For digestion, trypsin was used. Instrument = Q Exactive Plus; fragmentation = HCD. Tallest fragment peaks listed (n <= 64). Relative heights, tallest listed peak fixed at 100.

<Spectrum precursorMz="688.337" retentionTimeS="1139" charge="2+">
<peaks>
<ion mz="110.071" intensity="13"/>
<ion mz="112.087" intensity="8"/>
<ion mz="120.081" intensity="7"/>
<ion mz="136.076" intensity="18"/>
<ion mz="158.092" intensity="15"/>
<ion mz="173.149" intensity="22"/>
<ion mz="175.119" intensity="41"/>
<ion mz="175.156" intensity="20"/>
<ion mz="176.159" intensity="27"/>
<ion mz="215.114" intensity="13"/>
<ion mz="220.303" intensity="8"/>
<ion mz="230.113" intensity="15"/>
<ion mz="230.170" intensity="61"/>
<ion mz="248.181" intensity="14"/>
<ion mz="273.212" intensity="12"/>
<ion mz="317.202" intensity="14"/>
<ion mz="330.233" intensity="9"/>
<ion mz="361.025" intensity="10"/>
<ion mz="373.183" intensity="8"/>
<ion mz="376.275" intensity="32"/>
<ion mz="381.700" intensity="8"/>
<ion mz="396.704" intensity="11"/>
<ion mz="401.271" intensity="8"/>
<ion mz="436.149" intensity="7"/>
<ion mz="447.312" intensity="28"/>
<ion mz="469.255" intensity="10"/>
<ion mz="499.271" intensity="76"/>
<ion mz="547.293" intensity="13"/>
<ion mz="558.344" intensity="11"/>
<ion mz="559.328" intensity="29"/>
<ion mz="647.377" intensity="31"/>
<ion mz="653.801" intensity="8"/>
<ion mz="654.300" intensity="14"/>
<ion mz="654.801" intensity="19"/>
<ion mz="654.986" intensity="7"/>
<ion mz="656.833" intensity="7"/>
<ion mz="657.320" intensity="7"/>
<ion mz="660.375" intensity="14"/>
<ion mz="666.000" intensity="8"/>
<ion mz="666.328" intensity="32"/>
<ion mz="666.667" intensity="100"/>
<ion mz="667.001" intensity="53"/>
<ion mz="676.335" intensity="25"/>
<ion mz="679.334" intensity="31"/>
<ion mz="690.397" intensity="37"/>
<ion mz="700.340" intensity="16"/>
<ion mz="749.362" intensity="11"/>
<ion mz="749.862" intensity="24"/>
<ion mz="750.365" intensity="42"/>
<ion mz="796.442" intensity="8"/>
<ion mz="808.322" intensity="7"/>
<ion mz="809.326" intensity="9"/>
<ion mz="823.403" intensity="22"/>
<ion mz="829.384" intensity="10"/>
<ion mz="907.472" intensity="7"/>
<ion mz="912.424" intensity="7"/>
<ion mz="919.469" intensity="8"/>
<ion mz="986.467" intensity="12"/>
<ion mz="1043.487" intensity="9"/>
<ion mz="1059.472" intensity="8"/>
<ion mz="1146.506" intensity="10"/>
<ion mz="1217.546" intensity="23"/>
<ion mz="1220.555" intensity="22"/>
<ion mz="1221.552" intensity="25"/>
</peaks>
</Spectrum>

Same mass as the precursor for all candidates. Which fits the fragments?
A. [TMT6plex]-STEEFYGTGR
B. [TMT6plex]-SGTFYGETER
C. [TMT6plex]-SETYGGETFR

A: [TMT6plex]-STEEFYGTGR. Ion matches (b and y): 10 for A, 3 for B and 6 for C.

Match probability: 0.99
Assigned peaks: {"immonium R-NH3": 112.087, "immonium F": 120.081, "immonium Y": 136.076, "y_1-NH3": 158.092, "y_1": 175.119, "y_2-NH3": 215.114, "cleaved tag": 230.170, "b_1": 317.202, "y_4-NH3": 373.183, "b_3": 547.293, "b_4": 676.335, "prec-H2O^2+": 679.334, "y_6": 700.340, "b_5": 823.403, "y_7": 829.384, "b_6": 986.467, "b_7": 1043.487, "y_9": 1059.472}